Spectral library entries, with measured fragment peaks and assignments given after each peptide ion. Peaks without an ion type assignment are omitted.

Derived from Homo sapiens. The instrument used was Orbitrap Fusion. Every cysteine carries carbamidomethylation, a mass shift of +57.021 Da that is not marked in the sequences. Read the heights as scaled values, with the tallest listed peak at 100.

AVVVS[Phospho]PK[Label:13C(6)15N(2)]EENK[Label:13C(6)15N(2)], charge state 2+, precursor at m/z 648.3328
137.117	44	y1-18
143.118	100	a2
155.128	24	y1
171.113	67	b2
269.172	33	y2
270.183	41	b3
415.227	19	y7-98^2
464.762	41	y8-98^2
514.296	72	y9-98^2
527.259	15	y4
563.829	10	y10-98^2
599.348	46	p-98^2
743.405	9	y6-17
760.425	47	y6
800.484	11	b8-98
829.447	40	y7-98
928.517	60	y8-98
1027.577	44	y9-98
ID confidence: almost certain, 99%